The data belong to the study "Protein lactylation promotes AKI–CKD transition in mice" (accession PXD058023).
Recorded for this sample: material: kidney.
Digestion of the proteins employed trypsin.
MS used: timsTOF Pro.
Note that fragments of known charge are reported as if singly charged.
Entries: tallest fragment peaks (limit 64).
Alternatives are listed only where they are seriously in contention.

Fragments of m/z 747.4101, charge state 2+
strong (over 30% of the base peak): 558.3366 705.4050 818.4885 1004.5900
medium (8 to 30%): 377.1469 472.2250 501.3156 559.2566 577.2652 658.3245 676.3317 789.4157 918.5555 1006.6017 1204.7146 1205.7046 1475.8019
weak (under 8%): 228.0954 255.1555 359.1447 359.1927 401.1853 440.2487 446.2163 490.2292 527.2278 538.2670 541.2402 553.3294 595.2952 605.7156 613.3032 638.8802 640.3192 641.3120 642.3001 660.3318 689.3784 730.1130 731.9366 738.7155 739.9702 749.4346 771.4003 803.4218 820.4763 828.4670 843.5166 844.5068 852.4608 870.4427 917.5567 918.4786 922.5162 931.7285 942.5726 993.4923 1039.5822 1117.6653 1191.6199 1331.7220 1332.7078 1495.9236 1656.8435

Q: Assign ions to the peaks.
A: [(359.1447, "b4-H2O+"), (359.1927, "int(ASLS)"), (377.1469, "b4+"), (472.2250, "b5-H2O+"), (490.2292, "b5+"), (501.3156, "y4+"), (558.3366, "y5+"), (559.2566, "b6-H2O+"), (577.2652, "b6+"), (658.3245, "b7-H2O+"), (676.3317, "b7+"), (705.4050, "y6+"), (771.4003, "b8-H2O+"), (789.4157, "b8+"), (818.4885, "y7+"), (917.5567, "y8+"), (918.4786, "b9-H2O+"), (993.4923, "b10+"), (1004.5900, "y9+"), (1117.6653, "y10+"), (1204.7146, "y11+")]

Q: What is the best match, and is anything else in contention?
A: {"SMASLSVLFGQVVR": 0.99}

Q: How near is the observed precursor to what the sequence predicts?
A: The error is -1.0 ppm relative to the theoretical m/z of 747.4109.

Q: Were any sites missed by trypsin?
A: It has none.

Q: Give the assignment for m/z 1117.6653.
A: The peak at m/z 1117.6653 is assigned to y10+, which represents the last 10 residues (LSVLFGQVVR), charge 1+.

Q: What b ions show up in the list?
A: b4, b5, b6, b7, b8 and b10.